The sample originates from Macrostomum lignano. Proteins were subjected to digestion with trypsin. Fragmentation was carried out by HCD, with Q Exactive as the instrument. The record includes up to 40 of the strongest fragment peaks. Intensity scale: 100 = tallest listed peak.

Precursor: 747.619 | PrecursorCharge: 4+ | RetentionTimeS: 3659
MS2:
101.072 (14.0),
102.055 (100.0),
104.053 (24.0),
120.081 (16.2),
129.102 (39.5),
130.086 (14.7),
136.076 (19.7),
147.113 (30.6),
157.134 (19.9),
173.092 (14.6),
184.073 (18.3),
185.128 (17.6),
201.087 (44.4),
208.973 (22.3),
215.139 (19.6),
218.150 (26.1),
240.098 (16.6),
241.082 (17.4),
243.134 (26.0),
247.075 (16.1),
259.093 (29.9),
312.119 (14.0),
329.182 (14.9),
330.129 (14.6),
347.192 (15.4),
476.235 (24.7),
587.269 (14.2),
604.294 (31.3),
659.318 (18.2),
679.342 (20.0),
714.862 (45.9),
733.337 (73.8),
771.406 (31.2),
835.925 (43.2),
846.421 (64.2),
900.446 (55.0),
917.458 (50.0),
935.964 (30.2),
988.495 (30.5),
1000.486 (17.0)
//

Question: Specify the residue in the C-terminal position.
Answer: K = lysine.

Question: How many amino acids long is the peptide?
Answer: Peptide length = 26 residues.

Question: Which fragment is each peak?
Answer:
- 101.07: imm(Q)
- 102.06: imm(E)
- 104.05: imm(M)
- 129.10: y1-H2O
- 130.09: y1-NH3
- 147.11: y1
- 157.13: internal AL-CO
- 173.09: internal EA-CO
- 185.13: internal AL
- 201.09: internal EA
- 215.14: internal LE-CO
- 218.15: y2
- 241.08: internal EE-H2O
- 243.13: internal LE
- 259.09: internal EE
- 312.12: internal EEA-H2O
- 329.18: y3-H2O
- 330.13: internal EEA
- 347.19: y3
- 476.24: y4
- 587.27: y5-NH3
- 604.29: y5
- 659.32: b5
- 679.34: b11 2+
- 714.86: b12 2+
- 733.34: y6
- 771.41: b13 2+
- 835.93: b14 2+
- 846.42: y7
- 900.45: b15 2+
- 917.46: y8
- 935.96: b16 2+
- 988.50: y9
- 1000.49: b17 2+

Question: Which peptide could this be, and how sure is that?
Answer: RLEMEKEELQAALEEAEAALEQEEAK, 99%

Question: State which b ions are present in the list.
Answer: b5, b11, b12, b13, b14, b15, b16 and b17.

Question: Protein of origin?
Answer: Paramyosin (A0A1I8H0I2), residues 1579 to 1604; it is shared, with other genes numbering 9.

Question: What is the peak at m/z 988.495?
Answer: m/z 988.495 is y9: the last 9 residues (AALEQEEAK), charge 1+.

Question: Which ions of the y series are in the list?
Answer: y1, y2, y3, y4, y5, y6, y7, y8 and y9.